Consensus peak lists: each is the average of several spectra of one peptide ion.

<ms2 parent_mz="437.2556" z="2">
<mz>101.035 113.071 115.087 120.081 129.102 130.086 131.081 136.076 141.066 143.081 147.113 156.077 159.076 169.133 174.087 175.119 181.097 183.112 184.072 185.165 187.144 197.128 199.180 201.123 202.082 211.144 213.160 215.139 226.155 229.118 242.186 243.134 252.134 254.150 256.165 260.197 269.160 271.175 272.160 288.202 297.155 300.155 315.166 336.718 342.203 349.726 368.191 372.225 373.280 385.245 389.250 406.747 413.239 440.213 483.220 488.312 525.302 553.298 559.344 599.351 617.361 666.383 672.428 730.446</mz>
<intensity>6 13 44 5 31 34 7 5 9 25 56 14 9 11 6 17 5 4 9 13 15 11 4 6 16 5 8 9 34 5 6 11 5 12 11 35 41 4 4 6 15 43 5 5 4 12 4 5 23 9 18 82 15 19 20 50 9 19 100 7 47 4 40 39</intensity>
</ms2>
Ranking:
- [+43.0058]-GTLADILK (99%)
Calculated mass: 872.4967 Da; Intensity explained: 45%; From protein: Chaperone protein ClpB (clpB, P63284); Position in protein: 120-127; Order not fixed by the main ion series: none
Fragment ions: y5 at 559.344, y1 at 147.113, y4 at 488.312, internal-LAD at 300.155, y6 at 672.428, y2 at 260.197, y1-NH3 at 130.086, y1-H2O at 129.102, y3 at 373.280, b5-H2O at 483.220, b2 at 202.082, b3-H2O at 297.155, internal-LADI at 413.239, b2-H2O at 184.072, a2 at 174.087, y2-H2O at 242.186, b1 at 101.035, b3 at 315.166, y6(2+) at 336.718, internal-DIL at 342.203, b4-H2O at 368.191

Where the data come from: Origin (species): Escherichia coli. Fragmentation | HCD.